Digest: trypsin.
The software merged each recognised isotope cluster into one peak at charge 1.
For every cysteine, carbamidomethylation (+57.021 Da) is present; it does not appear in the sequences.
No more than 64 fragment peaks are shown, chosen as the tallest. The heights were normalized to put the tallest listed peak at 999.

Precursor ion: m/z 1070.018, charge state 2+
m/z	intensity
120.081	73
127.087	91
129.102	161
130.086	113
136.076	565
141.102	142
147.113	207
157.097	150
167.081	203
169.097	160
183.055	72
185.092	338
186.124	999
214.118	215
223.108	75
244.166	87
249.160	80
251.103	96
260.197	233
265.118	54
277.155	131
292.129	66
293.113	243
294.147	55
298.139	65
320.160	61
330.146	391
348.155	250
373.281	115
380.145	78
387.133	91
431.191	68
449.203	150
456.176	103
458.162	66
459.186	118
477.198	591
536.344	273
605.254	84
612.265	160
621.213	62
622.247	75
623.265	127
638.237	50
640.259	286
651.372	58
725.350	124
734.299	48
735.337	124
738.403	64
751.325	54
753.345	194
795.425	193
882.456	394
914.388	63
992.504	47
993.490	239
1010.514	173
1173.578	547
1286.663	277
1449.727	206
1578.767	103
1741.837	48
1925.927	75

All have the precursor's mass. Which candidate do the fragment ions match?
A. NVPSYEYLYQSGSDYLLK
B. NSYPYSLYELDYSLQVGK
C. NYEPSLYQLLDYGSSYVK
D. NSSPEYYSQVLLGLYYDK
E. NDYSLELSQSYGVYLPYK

A, sequence NVPSYEYLYQSGSDYLLK.

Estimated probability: 0.99
Peak assignments:
a2 186.12
internal PSYE 477.20
Y immonium 136.08
y10 1173.58
y8 882.46
internal PSY-H2O 330.15
internal PS 185.09
internal PSYEY 640.26
y11 1286.66
y4 536.34
internal PSY 348.16
internal YE 293.11
y9-NH3 993.49
y2 260.20
b2 214.12
y1 147.11
y12 1449.73
internal PS-H2O 167.08
internal PSYEYL 753.35
y7 795.43
y9 1010.51
y1-H2O 129.10
internal PS-CO 157.10
internal YL 277.16
y3 373.28
y1-NH3 130.09
y13 1578.77
internal YEY 456.18
internal SY 251.10
internal YL-CO 249.16
internal SYE 380.15
internal SY-CO 223.11
y16 1925.93
internal YQ 292.13
y6 738.40
y5 651.37
b3-NH3 294.15
internal YE-CO 265.12
y14 1741.84
y9-H2O 992.50